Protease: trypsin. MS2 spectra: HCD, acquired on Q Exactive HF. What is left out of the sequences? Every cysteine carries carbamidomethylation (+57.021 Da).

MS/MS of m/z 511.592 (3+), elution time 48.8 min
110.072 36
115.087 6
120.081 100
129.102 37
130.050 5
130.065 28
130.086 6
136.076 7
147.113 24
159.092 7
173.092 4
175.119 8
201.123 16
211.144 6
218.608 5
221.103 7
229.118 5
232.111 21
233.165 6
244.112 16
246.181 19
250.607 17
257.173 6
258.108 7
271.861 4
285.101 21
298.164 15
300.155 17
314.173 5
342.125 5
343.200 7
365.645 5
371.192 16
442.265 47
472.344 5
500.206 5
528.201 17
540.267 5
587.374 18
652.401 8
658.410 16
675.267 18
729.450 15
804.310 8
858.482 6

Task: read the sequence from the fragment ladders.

The precursor ion at m/z 511.592 carries charge 3+, so its neutral mass is 1531.754 Da.

y series from the C-terminal end, starting value H2O + H+ (19.018):
y1 147.113: +128.095 = K
y2 246.181: +99.068 = V
y4 472.344: +226.163 = a mass that would fit L/I + L/I
y5 587.374: +115.030 = D
y6 658.410: +71.036 = A
y7 729.450: +71.040 = A
y8 858.482: +129.032 = E
The gap from the last y ion to the whole peptide (MH+) is 674.28, which corresponds to a gap of unknown composition

Beginning at a proton (1.007), read the b ions from the N-terminus:
b2 285.101: +284.094 = a mass that would fit H + M(+15.99)
b3 342.125: +57.024 = G
b4 528.201: +186.076 = W
b5 675.267: +147.066 = F
b6 804.310: +129.043 = E

Combined: [284.094]GWFEAAD[226.163]VK. These steps give only the mass of each gap.

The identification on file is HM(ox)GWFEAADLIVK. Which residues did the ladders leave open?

Gap 284.094 -> HM(ox) (284.094)
Gap 226.163 -> LI (226.168)
Peptide mass: 1531.749 Da (calculated).

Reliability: 0.99
Assigned peaks: 147.113 (y1), 246.181 (y2), 472.344 (y4), 587.374 (y5), 658.410 (y6), 729.450 (y7), 858.482 (y8), 285.101 (b2), 342.125 (b3), 528.201 (b4), 675.267 (b5), 804.310 (b6), 129.102 (y1-H2O), 130.086 (y1-NH3), 221.103 (b2-CH4SO), 500.206 (a4), 201.123 (DL-CO internal), 229.118 (DL internal), 258.108 (AAD internal), 300.155 (ADL internal), 371.192 (AADL internal), 110.072 (immonium H), 120.081 (immonium F), 159.092 (immonium W)